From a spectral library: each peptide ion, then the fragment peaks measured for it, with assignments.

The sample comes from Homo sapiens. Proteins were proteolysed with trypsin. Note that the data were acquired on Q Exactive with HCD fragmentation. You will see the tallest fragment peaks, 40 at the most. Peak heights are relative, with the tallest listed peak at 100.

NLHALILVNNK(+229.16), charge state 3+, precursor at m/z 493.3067
230.170[100.0] [tag ion], 549.314[56.8] [b5], 436.230[56.6] [b4], 110.072[49.2] [imm(H)], 376.275[42.3] [y1], 604.361[41.5] [y3], 365.193[37.3] [b3], 490.319[34.7] [y2], 662.398[31.1] [b6], 209.103[27.0] [internal HA]
587.335[22.2] [y3-NH3], 347.182[19.3] [b3-H2O], 322.187[18.8] [internal LHA], 248.181[14.9], 304.177[11.1], 521.320[10.8] [a5], 435.271[10.7] [internal LHAL], 313.243[10.5], 350.182[10.3], 634.404[9.4] [a6]
157.125[9.3], 473.292[8.1] [y2-NH3], 175.119[7.8], 185.165[7.0], 686.403[6.1] [y4-NH3], 615.330[5.9], 136.076[5.8], 419.203[5.5] [b4-NH3], 532.287[5.2] [b5-NH3], 570.307[5.2]
241.649[5.1], 181.108[4.9] [internal HA-CO], 200.139[4.9] [a2], 408.235[4.7] [a4], 828.437[4.7], 330.270[4.7], 233.139[4.6], 158.092[4.6], 775.481[4.5] [b7], 212.066[4.4]
Conf.: firm, 99%

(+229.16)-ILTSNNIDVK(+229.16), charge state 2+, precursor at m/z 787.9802
230.170[100.0] [tag ion], 475.344[41.4] [y2], 343.254[40.0] [b1], 376.275[27.9] [y1], 315.259[27.2] [a1], 456.338[20.5] [b2], 590.370[11.0] [y3], 1100.613[8.6] [b8], 557.386[8.2] [b3], 872.504[7.7] [b6]
188.159[6.5], 110.072[6.2], 175.119[5.5], 173.150[5.3], 176.159[5.0], 779.467[4.8] [precursor-NH3(2+)], 1232.703[4.7] [y9], 1417.825[4.7], 758.460[4.5] [b5], 1119.621[4.1] [y8]
248.180[4.0], 186.153[3.9], 1018.573[3.5] [y7], 703.454[3.4] [y4], 342.270[3.3], 229.166[3.2], 175.156[3.0], 120.081[3.0], 985.587[3.0] [b7], 428.343[2.9] [a2]
536.319[2.8], 817.498[2.7] [y5], 931.538[2.6] [y6], 107.967[2.5], 644.417[2.5] [b4], 171.076[2.4], 1199.688[2.1] [b9], 329.239[2.0], 513.361[2.0], 1416.825[1.9]
Conf.: firm, 99%